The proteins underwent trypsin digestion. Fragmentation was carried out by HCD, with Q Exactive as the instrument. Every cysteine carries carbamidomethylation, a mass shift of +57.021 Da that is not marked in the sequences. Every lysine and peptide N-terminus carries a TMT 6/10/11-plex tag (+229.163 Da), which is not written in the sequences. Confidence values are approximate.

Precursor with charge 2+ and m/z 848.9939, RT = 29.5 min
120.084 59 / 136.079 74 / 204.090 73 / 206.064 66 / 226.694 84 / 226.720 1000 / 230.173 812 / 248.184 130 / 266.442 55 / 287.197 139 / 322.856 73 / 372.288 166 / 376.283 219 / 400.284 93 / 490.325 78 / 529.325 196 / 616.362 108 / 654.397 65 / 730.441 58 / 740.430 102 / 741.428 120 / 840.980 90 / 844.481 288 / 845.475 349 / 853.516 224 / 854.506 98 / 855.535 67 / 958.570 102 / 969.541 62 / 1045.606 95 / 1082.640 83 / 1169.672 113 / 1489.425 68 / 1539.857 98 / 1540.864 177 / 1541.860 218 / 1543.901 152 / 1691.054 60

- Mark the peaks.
  y1 376.28, y2 490.33, y4 740.43, y5 853.52, b1 287.20, b2 400.28, b3 529.33, b4 616.36, b6 844.48, a2 372.29, imm. Y 136.08, intact tag 230.17, y5 13C 854.51

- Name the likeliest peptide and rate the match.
  GIESLDLSYNK
ID confidence: 99%

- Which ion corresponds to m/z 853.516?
  The annotation at m/z 853.516 is y5, which stands for the last 5 residues (LSYNK), charge 1+.

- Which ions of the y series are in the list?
  y1, y2, y4 and y5.

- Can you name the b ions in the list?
  b1, b2, b3, b4 and b6.